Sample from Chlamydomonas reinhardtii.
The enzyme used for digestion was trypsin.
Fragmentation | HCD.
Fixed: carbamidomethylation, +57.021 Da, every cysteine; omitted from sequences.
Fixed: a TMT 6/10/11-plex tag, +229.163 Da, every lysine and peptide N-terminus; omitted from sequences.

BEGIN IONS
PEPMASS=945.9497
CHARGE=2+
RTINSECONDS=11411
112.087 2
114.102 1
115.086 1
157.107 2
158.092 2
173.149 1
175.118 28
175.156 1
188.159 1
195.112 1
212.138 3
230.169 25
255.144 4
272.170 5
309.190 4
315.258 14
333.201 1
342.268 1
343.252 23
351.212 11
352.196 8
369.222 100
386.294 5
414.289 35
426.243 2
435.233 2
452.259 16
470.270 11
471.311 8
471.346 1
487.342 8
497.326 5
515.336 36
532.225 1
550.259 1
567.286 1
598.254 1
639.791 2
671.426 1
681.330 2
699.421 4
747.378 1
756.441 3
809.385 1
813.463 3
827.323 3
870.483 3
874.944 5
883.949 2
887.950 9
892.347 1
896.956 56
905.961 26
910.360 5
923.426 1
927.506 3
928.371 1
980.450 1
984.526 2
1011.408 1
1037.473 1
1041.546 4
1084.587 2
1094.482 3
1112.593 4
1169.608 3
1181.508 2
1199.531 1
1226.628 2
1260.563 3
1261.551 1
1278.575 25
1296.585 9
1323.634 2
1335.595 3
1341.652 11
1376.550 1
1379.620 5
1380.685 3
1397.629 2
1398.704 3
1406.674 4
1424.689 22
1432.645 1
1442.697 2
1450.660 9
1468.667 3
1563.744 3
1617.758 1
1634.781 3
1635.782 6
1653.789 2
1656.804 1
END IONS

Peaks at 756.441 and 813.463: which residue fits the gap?
A residue mass of 57.021, that of glycine (G), matches the observed gap of 57.022.

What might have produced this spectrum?
1) LATPSGGGGGGAGGDT[Phospho]PPR (99%)

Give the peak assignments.
immonium R-NH3: 112.087
y1-H2O: 157.107
y1-NH3: 158.092
y1: 175.118
internal-PP: 195.112
whole tag: 230.169
y2-NH3: 255.144
y2: 272.170
a1: 315.258
b1: 343.252
y3-H2O: 351.212
y3-NH3: 352.196
y3: 369.222
a2: 386.294
b2: 414.289
y4-H3PO4: 452.259
a3: 487.342
b3-H2O: 497.326
b3: 515.336
y4-H2O: 532.225
y5-H3PO4: 567.286
y16-H3PO4++: 639.791
a5: 671.426
y7-H3PO4: 681.330
b5: 699.421
b6: 756.441
y9-H3PO4: 809.385
b7: 813.463
b8: 870.483
p-H3PO4++: 896.956
y11-H3PO4: 923.426
b9: 927.506
y12-H3PO4: 980.450
b10: 984.526
y13-H3PO4: 1037.473
b11: 1041.546
a12: 1084.587
y14-H3PO4: 1094.482
b12: 1112.593
b13: 1169.608
b14: 1226.628
y16-H3PO4: 1278.575
b15-H2O: 1323.634
b15: 1341.652
y16: 1376.550
y17-H3PO4: 1379.620
b16-H3PO4: 1424.689
y18-H3PO4: 1450.660

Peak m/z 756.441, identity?
The annotation at m/z 756.441 is b6, which stands for the first 6 residues (LATPSG), charge 1+.